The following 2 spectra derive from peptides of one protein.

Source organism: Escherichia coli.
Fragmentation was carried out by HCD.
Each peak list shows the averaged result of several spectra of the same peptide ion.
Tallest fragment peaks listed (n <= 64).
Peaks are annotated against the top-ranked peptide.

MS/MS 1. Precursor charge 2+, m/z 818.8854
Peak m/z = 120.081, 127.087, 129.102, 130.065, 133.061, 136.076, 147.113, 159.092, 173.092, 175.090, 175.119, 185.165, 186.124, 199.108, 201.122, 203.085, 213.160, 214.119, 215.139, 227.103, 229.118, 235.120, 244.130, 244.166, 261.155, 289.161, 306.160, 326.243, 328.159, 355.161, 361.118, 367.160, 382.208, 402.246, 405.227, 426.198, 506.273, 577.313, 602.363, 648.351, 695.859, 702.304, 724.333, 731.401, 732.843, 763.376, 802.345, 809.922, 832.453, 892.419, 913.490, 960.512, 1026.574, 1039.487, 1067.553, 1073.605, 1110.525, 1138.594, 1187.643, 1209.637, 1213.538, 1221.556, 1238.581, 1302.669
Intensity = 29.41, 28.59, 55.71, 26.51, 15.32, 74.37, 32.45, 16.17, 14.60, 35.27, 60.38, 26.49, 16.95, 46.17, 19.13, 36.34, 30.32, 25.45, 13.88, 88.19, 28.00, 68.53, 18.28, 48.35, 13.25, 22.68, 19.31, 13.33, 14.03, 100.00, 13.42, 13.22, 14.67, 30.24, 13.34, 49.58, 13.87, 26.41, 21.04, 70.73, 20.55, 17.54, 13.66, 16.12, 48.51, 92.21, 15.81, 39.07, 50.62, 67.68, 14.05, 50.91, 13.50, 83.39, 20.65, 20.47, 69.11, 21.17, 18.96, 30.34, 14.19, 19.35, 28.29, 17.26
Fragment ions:
mz,ion
175.12,y1 +R
306.16,y2 +M
405.23,y3 +V
506.27,y4 +T
577.31,y5 +A
648.35,y6 +A
763.38,y7 +N[+0.9840]
892.42,y8 +E
1039.49,y9 +F
1110.53,y10 +A
1238.58,y11 +Q
732.84,y13(2+) +PE
173.09,b2 +AT
1221.56,y11-NH3
724.33,y13-NH3(2+)
244.13,int AAT
355.16,int PEQ
426.20,int PEQA
702.30,int PEQAFE
120.08,F immonium
Assignment: ATPEQAFEN[+0.9840]AATVMR (0.99)

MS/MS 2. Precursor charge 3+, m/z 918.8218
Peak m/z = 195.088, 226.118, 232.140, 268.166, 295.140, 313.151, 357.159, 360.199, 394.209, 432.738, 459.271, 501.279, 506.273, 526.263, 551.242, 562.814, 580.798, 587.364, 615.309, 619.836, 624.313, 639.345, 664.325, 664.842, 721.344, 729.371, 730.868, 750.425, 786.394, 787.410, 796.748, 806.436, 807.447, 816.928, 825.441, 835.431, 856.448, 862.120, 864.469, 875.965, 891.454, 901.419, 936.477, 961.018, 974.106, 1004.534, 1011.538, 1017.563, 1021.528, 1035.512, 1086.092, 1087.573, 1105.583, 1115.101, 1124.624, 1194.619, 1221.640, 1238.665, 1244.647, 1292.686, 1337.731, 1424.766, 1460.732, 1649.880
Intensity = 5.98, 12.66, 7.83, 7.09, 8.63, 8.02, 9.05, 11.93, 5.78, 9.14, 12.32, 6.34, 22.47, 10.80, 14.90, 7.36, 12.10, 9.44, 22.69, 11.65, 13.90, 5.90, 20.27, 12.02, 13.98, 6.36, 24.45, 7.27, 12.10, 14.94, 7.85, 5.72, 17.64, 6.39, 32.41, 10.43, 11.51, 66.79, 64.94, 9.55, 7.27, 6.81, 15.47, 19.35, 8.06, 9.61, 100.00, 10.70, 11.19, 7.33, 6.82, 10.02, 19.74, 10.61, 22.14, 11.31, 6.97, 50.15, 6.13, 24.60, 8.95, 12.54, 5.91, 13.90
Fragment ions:
mz,ion
232.14,y2 +GR
360.20,y3 +Q
459.27,y4 +V
587.36,y5 +K
750.43,y6 +Y
807.45,y7 +G
864.47,y8 +G
432.74,y8(2+)
1011.54,y9 +F
506.27,y9(2+)
1124.62,y10 +I
562.81,y10(2+)
1238.67,y11 +N
619.84,y11(2+)
1337.73,y12 +V
1424.77,y13 +S
1649.88,y15 +PQ
825.44,y15(2+)
875.97,y16(2+) +T
961.02,y18(2+) +GL
1017.56,y19(2+) +L
1086.09,y20(2+) +H
1194.62,y22(2+) +C[+57.0215]G
1292.69,y24(2+) +PV
862.12,y24(3+)
268.17,b3 +AVP
721.34,b7
891.45,b9 +LG
1004.53,b10 +L
1105.58,b11 +T
1221.64,y11-NH3
816.93,y15-NH3(2+)
1087.57,b11-H2O
195.09,int GH
226.12,int PQ
295.14,int PQS-H2O
313.15,int PQS
357.16,int PVC[+57.0215]
526.26,int PQSVN
551.24,int PVC[+57.0215]GH
639.35,int PQSVNI
664.33,int PVC[+57.0215]GHL
Assignment: AVPVC[+57.0215]GHLGLTPQSVNIFGGYKVQGR (0.99)

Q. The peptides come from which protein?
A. 3-methyl-2-oxobutanoate hydroxymethyltransferase (panB, P31057).

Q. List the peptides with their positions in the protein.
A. ATPEQAFENAATVMR (91-105), AVPVCGHLGLTPQSVNIFGGYKVQGR (130-155).

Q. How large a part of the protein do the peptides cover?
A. They account for 41 of the protein's 264 residues (16%).